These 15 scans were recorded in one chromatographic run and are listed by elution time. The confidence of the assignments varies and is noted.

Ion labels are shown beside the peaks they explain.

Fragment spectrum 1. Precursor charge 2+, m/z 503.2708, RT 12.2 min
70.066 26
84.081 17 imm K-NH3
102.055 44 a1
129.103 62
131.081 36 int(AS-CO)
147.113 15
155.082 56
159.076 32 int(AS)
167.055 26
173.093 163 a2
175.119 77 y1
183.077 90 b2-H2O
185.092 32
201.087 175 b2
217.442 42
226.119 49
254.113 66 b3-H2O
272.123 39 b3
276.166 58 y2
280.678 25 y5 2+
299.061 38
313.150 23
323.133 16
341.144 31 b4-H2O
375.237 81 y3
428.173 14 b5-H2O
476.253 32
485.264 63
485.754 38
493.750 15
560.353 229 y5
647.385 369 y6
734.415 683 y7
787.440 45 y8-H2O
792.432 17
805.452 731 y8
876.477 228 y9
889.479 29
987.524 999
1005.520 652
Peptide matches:
* EAASSGKVTR 0.99
Modified residues: none
Taxon: Homo sapiens

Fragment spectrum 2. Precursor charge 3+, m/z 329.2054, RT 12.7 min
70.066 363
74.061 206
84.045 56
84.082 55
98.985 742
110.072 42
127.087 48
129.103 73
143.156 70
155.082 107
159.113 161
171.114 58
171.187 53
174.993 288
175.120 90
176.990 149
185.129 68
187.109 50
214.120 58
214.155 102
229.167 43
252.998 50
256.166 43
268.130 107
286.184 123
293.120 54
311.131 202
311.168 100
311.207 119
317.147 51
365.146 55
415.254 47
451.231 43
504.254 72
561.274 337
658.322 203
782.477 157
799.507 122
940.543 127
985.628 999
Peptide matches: no confident match

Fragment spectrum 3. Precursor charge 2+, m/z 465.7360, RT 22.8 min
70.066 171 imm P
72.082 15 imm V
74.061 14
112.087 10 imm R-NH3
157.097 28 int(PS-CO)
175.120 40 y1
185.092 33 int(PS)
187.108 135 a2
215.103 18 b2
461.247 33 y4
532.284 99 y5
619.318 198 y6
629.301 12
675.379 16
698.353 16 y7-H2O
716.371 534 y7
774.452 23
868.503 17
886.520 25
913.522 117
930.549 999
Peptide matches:
* DVPSASAQR 0.95
Modified residues: none
Taxon: Homo sapiens

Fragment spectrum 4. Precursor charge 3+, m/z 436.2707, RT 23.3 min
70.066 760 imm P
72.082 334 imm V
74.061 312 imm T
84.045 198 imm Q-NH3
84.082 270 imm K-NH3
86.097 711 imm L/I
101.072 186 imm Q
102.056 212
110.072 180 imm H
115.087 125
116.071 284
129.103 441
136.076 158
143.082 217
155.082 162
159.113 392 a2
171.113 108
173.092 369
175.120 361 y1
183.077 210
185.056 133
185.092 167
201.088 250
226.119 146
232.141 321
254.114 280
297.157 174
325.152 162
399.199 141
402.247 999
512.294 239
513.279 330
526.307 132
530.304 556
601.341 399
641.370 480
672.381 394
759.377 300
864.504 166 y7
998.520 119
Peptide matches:
* SVKKPHTLLQR 0.35

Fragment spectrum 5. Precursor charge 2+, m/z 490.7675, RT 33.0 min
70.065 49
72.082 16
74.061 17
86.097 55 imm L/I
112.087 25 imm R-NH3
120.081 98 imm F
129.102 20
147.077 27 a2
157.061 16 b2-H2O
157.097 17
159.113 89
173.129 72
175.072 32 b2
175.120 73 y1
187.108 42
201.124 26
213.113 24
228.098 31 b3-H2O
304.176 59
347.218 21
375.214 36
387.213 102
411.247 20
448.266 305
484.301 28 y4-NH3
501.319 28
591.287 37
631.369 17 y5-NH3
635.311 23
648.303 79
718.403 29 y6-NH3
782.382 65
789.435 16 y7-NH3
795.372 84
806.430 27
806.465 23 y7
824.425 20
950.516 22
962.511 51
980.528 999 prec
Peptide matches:
* SSASFGIRR 0.85
Modified residues: none
Taxon: Homo sapiens

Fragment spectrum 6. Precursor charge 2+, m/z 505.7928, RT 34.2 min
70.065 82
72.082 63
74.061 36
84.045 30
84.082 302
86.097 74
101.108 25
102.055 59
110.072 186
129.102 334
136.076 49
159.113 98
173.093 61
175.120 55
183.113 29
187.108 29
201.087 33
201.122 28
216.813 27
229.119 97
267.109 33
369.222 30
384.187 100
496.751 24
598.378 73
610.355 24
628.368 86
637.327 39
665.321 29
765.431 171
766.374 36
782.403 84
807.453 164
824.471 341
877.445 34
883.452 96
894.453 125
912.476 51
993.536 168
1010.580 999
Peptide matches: unassigned

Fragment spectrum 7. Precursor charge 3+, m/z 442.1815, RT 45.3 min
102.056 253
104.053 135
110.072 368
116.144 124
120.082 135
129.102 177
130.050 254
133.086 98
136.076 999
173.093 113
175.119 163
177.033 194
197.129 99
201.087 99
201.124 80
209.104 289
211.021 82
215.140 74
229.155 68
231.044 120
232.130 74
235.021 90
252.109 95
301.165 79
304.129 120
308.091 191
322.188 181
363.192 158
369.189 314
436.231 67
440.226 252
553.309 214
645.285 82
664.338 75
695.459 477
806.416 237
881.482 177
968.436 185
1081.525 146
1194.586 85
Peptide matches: no reliable match

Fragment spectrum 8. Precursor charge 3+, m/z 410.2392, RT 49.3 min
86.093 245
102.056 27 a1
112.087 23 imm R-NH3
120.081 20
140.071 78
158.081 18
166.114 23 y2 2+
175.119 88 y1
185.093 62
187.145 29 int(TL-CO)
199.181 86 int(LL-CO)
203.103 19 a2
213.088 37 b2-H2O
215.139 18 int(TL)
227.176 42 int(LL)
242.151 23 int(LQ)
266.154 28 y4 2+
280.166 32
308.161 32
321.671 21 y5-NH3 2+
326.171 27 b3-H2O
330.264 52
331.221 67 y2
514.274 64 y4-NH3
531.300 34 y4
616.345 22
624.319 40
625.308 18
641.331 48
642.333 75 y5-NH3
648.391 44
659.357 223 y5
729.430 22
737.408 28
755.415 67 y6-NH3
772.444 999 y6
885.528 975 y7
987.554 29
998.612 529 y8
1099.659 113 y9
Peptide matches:
* ETLLLQAERR 0.99
Modified residues: none
Taxon: Homo sapiens

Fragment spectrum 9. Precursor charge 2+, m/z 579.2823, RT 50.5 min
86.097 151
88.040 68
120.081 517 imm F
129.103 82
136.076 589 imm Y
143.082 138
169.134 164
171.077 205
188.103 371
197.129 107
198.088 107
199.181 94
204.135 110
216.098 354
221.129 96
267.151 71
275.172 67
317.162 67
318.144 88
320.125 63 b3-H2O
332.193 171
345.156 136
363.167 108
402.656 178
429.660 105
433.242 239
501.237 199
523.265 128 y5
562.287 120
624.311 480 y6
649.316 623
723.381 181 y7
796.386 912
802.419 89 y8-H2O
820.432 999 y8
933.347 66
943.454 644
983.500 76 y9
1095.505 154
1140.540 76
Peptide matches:
* SSYPVTGSFGR 0.95
Modified residues: none
Taxon: Homo sapiens
Likely interfering peptide: NTFFSETGAGK (2+), giving y2 204.135, b2 216.098, y3 275.172, y4 332.193, b3 363.167, y5 433.242, y6 562.287, y7 649.316, y8 796.386, y9 943.454

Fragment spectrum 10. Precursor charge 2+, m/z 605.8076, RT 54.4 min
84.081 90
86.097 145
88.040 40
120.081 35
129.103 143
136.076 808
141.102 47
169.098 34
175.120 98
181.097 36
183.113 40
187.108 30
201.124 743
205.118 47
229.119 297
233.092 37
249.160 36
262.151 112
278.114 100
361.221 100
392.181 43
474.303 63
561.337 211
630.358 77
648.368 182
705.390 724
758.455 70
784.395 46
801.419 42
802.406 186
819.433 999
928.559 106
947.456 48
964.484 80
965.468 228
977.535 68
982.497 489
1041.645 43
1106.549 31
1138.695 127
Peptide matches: none found

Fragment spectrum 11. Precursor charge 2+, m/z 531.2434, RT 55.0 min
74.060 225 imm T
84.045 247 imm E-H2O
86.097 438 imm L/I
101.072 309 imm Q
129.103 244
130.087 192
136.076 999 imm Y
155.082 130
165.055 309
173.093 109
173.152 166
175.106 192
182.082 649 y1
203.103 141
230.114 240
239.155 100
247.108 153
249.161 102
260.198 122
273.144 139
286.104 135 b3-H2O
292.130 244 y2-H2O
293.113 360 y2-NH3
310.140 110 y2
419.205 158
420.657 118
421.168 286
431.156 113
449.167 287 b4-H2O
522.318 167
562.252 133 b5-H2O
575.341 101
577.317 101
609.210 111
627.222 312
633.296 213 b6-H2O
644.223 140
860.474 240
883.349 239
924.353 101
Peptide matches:
* ESSYIATQY 0.80

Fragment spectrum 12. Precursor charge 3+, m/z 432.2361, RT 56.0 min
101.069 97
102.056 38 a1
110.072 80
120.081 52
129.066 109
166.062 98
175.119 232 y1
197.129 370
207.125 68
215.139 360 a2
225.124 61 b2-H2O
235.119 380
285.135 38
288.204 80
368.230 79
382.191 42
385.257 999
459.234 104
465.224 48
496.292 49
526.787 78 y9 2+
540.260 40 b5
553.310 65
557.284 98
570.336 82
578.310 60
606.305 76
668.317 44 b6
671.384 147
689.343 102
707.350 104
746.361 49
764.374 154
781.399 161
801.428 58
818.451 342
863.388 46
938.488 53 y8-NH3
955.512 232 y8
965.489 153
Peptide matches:
* ELPEAQPRQAR 0.65

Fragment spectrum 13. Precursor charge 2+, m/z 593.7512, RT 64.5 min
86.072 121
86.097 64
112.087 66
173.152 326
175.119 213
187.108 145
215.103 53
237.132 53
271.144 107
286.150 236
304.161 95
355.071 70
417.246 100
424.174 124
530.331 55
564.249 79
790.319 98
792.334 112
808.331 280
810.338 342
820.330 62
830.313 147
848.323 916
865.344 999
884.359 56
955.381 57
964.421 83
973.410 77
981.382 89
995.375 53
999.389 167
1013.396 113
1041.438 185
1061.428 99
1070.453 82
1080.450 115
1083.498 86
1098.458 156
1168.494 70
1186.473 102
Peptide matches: no peptide assigned

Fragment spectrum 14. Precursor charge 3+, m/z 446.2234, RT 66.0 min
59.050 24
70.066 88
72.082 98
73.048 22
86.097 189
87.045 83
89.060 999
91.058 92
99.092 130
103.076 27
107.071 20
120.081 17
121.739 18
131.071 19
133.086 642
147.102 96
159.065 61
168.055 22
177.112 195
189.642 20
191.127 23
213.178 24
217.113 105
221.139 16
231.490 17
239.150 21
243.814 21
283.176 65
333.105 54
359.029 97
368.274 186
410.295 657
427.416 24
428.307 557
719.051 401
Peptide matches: none found

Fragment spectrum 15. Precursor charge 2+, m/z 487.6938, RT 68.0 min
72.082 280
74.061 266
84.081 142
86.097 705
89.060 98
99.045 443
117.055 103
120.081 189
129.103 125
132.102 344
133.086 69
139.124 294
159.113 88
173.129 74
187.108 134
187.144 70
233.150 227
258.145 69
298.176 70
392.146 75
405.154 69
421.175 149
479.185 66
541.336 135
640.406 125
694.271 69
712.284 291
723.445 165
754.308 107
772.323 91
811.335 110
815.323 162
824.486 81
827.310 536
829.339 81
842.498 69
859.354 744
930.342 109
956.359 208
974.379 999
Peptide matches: not identified

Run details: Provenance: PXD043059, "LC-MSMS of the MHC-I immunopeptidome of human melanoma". The material is from Homo sapiens. The sample: extract: MHC class I immunoprecipitated peptides. No protease step here; the peptides were measured undigested. Data acquired on orbitrap.